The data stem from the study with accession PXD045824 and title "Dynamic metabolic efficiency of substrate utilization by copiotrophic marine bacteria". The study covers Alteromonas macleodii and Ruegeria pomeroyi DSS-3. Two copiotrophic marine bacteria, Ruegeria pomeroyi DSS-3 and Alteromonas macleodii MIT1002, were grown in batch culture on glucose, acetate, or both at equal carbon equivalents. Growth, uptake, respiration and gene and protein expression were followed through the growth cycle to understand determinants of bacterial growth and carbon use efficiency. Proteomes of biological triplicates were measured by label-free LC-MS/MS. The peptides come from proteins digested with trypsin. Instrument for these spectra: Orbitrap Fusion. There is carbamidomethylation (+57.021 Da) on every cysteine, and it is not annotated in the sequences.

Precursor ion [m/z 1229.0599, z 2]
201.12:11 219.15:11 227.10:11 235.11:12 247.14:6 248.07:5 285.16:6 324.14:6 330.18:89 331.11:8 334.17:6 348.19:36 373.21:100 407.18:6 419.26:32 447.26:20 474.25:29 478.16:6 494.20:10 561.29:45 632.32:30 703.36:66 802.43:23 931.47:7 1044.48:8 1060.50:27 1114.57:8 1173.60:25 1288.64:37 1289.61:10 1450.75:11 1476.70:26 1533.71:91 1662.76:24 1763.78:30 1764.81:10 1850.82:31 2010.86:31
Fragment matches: y3 (373.21); y15 (1533.71); b3-H2O (330.18); y7 (703.36); y5 (561.29); y12 (1288.64); b3 (348.19); a4 (419.26); y19 (2010.86); y18 (1850.82); y6 (632.32); y17 (1763.78); y4 (474.25); y10 (1060.50); y14 (1476.70); y11 (1173.60); y16 (1662.76); y8 (802.43); b4 (447.26); int. SF (235.11); int. PE (227.10); b2 (201.12); int. FV-CO (219.15); int. SFVC (494.20); y9 (931.47); int. FVC (407.18); int. FV (247.14); int. SFV (334.17); int. CSTE (478.16); int. CS (248.07)
ID: ISFVCSTEGGMDIEEVAASTPEK
Estimated confidence: 99%
Also possible: n/a
Modifications: only the fixed ones; Chemical formula: C103H165N25O40S2; Explained intensity: 93%; Backbone bonds with an ion: 18 of 22; Protein match: Succinate--CoA ligase [ADP-forming] subunit beta (sucC, Q5LXC4); Organism: Ruegeria pomeroyi; Order taken from the database: I1-S2, G10-M11, P21-K23